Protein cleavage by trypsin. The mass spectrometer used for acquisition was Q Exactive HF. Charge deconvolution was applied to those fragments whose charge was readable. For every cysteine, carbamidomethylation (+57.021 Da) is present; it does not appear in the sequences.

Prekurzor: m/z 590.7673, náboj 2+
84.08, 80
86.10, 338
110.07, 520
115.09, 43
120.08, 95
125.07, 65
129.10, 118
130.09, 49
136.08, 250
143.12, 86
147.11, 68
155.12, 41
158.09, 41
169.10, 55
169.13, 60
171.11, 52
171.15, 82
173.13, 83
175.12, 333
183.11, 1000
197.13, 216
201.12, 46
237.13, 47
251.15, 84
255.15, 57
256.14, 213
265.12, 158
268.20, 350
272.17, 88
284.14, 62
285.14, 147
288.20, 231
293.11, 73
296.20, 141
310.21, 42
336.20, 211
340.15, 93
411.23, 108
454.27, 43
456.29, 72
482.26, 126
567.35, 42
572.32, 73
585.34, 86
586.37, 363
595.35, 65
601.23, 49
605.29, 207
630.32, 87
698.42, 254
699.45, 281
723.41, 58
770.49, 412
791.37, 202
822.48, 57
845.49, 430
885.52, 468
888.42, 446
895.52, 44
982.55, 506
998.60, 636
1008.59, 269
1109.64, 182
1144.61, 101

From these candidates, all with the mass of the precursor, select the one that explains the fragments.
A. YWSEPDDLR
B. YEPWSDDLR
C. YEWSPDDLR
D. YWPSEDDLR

B, i.e. YEPWSDDLR. A count of matched b and y ions gives 2 for A, 6 for B, 4 for C and 2 for D.

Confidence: 99%
Labelled peaks: 888.42 y7 | 86.10 imm. L/I | 175.12 y1 | 136.08 imm. Y | 288.20 y2 | 605.29 y5 | 791.37 y6 | 265.12 a2 | 293.11 b2 | 601.23 int(PWSDD) | 158.09 y1-NH3